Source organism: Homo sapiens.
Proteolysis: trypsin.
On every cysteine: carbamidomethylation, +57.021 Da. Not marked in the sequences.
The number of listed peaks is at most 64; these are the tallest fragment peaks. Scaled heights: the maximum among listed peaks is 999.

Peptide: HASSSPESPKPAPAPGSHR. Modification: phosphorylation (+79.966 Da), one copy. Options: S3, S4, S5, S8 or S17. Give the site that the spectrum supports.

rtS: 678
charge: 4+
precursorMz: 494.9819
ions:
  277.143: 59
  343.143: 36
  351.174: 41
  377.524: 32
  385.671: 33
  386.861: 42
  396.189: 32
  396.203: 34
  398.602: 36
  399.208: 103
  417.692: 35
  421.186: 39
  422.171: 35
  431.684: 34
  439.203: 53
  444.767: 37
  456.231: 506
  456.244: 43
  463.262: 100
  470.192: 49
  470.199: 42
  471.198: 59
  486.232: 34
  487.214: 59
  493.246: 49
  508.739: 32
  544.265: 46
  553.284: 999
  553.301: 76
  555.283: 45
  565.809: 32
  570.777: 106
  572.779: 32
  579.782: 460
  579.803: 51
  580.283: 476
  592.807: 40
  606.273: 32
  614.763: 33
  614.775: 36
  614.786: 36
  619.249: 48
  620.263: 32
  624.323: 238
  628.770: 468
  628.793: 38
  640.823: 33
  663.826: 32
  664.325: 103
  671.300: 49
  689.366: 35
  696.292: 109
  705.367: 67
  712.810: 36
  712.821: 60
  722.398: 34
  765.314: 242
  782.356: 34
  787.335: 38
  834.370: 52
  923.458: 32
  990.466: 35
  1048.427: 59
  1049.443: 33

Supporting ion data: b5+ at 470.199 and b7+ at 696.292. Fit: S8, not S5. What is seen for b5+ at 470.199 and b7+ at 696.292 fits S8 and does not fit S4. A fit to b5+ at 470.199 and b7+ at 696.292 is obtained with S8 and not with S3. HASSSPES(ph)PKPAPAPGSHR, modified at S8.

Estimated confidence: 0.99
Peaks accounted for:
553.284 y5+
456.231 y4+
580.283 b12-H3PO4++ isotope
628.770 b12++
579.782 b12-H3PO4++
765.314 b8-H3PO4+
624.323 y6+
696.292 b7+
399.208 y3+
705.367 y14-H3PO4++
277.143 y5++
439.203 y4-NH3+
619.249 internal-PES(ph)PK
544.265 b11-H3PO4++
470.199 b5+
712.810 b14++
990.466 b10-H3PO4+
431.684 b9-H3PO4++
620.263 b12-NH3++
663.826 b14-H3PO4++